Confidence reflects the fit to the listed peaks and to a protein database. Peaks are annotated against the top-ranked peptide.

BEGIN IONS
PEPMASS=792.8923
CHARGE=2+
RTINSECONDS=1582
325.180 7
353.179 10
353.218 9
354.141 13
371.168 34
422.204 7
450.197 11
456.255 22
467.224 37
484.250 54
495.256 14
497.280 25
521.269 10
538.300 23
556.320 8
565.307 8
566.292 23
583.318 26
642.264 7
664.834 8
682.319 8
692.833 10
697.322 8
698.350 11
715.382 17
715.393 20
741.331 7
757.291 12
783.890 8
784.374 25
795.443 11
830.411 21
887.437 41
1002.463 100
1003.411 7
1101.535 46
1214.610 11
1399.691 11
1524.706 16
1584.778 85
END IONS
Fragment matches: 497.280 -> y5; 715.393 -> y7 +AF; 830.411 -> y8 +D; 887.437 -> y9 +G; 1002.463 -> y10 +D; 1101.535 -> y11 +V; 1214.610 -> y12 +L; 664.834 -> y13++ +N; 1399.691 -> y14 +A; 371.168 -> b4; 484.250 -> b5 +L; 583.318 -> b6 +V; 698.350 -> b7 +D; 354.141 -> b4-NH3; 467.224 -> b5-NH3; 565.307 -> b6-H2O; 566.292 -> b6-NH3; 456.255 -> a5; 783.890 -> precursor-H2O++; 784.374 -> precursor-NH3++; 1584.778 -> precursor
Sequences that fit:
- ANANLVDGDAFGGHVK [very high, 99%]
Precursor mass error: +0.5 ppm; Explained intensity: 76%; Bond coverage: 9 of 15; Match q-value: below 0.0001; Protein match: TonB-dependent receptor (CCNA_03574, A0A0H3CDQ6); Residues: 188-203; Species: Caulobacter vibrioides; Neutral mass: 1583.770 Da; Cleavage: one end was not made by the enzyme; Order not fixed by the main ion series: A1-N2, A10-F11, G12-K16

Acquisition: The sample was obtained from Caulobacter vibrioides NA1000. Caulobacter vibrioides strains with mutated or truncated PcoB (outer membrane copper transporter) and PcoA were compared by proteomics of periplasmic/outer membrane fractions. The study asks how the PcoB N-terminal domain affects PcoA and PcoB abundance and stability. Experimental condition: strain: NA1000; medium: PYE. The protease used was trypsin. What were the spectra measured on? timsTOF Pro.